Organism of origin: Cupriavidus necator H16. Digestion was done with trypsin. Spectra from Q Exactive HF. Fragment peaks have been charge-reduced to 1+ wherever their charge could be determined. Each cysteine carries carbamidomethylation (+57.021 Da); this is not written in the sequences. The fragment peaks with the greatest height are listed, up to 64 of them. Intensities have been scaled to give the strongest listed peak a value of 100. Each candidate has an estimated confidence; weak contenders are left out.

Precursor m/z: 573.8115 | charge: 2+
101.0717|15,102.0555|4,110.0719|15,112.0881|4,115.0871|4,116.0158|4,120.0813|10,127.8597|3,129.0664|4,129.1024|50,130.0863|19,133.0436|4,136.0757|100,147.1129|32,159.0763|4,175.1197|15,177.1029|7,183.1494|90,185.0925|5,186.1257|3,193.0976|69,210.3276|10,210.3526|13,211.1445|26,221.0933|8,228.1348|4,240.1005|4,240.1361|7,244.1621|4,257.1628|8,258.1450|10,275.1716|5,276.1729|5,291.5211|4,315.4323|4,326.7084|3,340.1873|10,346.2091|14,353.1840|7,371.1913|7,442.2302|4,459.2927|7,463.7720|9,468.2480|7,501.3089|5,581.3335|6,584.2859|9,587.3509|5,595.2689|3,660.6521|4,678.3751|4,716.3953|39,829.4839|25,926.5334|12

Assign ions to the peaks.
147.1129: y1 +K; 275.1716: y2 +Q; 346.2091: y3 +A; 459.2927: y4 +L; 587.3509: y5 +Q; 716.3953: y6 +E; 829.4839: y7 +I; 926.5334: y8 +P; 463.7720: y8++; 221.0933: b2 +GY; 129.1024: y1-H2O; 130.0863: y1-NH3; 257.1628: y2-H2O; 258.1450: y2-NH3; 193.0976: a2; 183.1494: internal PI-CO; 211.1445: internal PI; 340.1873: internal PIE; 353.1840: internal IEQ-H2O; 371.1913: internal IEQ; 442.2302: internal EQLA; 468.2480: internal PIEQ; 581.3335: internal PIEQL; 101.0717: Q immonium; 102.0555: E immonium; 136.0757: Y immonium

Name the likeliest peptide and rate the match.
GYPIEQLAQK - firm